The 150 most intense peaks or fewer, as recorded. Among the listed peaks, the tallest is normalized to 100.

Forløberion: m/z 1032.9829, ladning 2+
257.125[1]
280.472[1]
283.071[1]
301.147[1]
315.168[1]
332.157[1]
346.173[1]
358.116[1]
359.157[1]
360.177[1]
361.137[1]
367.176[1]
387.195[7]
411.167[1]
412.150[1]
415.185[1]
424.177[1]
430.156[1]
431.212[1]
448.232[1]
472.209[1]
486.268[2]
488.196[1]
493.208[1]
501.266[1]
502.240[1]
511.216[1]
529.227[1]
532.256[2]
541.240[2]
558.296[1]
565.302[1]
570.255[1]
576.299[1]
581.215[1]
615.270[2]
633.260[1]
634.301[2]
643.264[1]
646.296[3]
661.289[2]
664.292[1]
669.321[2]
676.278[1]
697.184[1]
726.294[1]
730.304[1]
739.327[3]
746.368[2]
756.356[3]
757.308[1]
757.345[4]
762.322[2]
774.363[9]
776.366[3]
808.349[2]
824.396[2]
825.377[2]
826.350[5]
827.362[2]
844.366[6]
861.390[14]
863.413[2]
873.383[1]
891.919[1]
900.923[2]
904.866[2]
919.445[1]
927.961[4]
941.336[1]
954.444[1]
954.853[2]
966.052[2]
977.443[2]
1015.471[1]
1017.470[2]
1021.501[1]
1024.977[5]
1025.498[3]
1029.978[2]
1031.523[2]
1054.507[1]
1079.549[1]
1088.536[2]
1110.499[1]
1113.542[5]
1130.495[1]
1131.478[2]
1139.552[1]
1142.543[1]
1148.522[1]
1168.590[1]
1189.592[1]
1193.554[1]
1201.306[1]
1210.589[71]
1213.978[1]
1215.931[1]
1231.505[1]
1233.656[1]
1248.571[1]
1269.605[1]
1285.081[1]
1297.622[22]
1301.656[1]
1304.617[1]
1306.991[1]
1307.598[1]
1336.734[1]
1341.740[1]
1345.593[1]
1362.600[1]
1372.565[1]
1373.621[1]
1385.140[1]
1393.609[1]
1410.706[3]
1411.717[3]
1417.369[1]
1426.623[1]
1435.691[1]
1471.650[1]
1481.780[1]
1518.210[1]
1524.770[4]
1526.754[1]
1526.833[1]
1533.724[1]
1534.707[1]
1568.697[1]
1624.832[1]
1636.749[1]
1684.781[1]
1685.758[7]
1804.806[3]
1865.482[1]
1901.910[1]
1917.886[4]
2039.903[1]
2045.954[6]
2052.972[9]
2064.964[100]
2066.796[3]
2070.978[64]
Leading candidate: FPWTTENTGNVNQQC[+57.0215]IR, probability 90%
Modified residues: carbamidomethylation on C15
Chemical formula: C88H133N27O29S
Calculated mass: 2063.9483 Da
Error: +1.4 ppm
Cleavages seen: 8 of 16
From protein: cGMP-specific 3',5'-cyclic phosphodiesterase (PDE5A, O76074)
Annotated peaks:
  2064.96 prec
  1917.89 y_16
  532.26 b_4
  1131.48 b_10-NH3
  1088.54 y_9
  977.44 b_8
  1189.59 y_10
  448.23 y_3
  431.21 b_3
  576.30 y_4
  1533.72 y_13
  1130.50 b_10-H2O
  1148.52 b_10
  1471.65 b_13-H2O

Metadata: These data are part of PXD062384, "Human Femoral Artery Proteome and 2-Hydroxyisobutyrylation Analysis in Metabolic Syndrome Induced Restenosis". Sample origin: Homo sapiens. The digest was prepared with trypsin. Acquisition instrument: timsTOF Pro. Peaks come from MaxQuant's processed lists, in which most multiply charged fragments are given as 1+.